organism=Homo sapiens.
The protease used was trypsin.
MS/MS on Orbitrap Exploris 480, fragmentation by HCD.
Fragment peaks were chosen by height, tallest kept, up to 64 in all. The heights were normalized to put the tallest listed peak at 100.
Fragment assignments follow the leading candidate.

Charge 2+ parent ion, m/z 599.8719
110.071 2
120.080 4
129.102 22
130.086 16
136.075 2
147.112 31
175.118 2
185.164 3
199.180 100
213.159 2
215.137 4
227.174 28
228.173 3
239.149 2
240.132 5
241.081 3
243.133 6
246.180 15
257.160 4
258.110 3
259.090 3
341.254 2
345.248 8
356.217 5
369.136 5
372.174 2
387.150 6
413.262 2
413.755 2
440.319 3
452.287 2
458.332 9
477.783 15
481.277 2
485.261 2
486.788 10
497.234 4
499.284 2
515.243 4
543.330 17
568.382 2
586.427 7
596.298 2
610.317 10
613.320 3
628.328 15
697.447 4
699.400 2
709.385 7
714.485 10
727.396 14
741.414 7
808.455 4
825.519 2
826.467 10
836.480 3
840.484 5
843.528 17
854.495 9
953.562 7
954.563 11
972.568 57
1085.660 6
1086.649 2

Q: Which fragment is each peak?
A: 147.11 = y1, 246.18 = y2, 345.25 = y3, 458.33 = y4, 586.43 = y5, 714.49 = y6, 843.53 = y7, 972.57 = y8, 486.79 = y8^2+, 1085.66 = y9, 543.33 = y9^2+, 227.17 = b2, 356.22 = b3, 485.26 = b4, 613.32 = b5, 741.41 = b6, 854.50 = b7, 953.56 = b8, 129.10 = y1-H2O, 130.09 = y1-NH3, 440.32 = y4-H2O, 825.52 = y7-H2O, 413.26 = y7-H2O^2+, 413.76 = y7-NH3^2+, 954.56 = y8-H2O, 477.78 = y8-H2O^2+, 836.48 = b7-H2O, 199.18 = a2, 185.16 = int IV-CO, 213.16 = int IV, 215.14 = int IE-CO, 241.08 = int EE-H2O, 243.13 = int IE, 257.16 = int QK, 258.11 = int EQ, 259.09 = int EE, 341.25 = int KIV, 369.14 = int EEQ-H2O, 372.17 = int IEE, 387.15 = int EEQ, 499.28 = int EQKI, 515.24 = int EEQK

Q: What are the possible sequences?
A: LIEEQKIVVK (prob. 99%)

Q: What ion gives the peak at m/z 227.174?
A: That peak, m/z 227.174, is b2: the first 2 residues (LI), charge 1+.